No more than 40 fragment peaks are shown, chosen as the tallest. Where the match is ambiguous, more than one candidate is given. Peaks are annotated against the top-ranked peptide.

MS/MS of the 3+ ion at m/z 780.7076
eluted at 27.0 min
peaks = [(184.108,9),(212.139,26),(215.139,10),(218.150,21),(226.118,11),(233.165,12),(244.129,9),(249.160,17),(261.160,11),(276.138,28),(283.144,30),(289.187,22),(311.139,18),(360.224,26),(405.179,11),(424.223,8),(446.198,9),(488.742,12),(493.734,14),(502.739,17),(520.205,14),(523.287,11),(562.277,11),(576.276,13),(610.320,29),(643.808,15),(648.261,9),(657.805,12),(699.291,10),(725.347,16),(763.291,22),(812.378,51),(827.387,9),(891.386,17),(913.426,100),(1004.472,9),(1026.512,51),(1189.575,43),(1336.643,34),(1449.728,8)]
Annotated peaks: 212.139 (b2-CH4SO) | 215.139 (internal LT) | 218.150 (y2) | 233.165 (internal IF-CO) | 244.129 (internal DK) | 261.160 (internal IF) | 276.138 (b2) | 283.144 (internal FY-CO) | 289.187 (y3) | 311.139 (internal FY) | 360.224 (y4) | 405.179 (b3) | 424.223 (internal IFY) | 446.198 (b7++) | 493.734 (b8-H2O++) | 502.739 (b8++) | 520.205 (b4) | 523.287 (y5) | 576.276 (b9++) | 610.320 (y6) | 648.261 (b5) | 657.805 (b10++) | 699.291 (b6-CH4SO) | 725.347 (y7) | 763.291 (b6) | 812.378 (y8) | 827.387 (b7-CH4SO) | 891.386 (b7) | 913.426 (y9) | 1004.472 (b8) | 1026.512 (y10) | 1189.575 (y11) | 1336.643 (y12) | 1449.728 (y13)
Leading candidate: M[+15.9949]KEDQDKIFYLTSDSYAAAK - 0.99
Mods: oxidation on M1; Chemical formula: C103H158N24O36S; Precursor error: +0.8 ppm; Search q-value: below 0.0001; From protein: Chaperone protein HtpG (htpG, B6EHJ9); Protein positions: 430-449; Precursor neutral mass: 2339.101 Da

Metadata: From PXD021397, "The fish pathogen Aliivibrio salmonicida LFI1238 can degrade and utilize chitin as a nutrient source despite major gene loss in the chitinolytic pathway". The origin of the sample is Aliivibrio salmonicida LFI1238. Conditions of this sample: strain: LFI1238; medium: minimal medium with 1% beta-chitin as sole carbon source; time: mid-exponential phase. Digestion was done with trypsin. The measurements used Q Exactive as the mass spectrometer and HCD for fragmentation.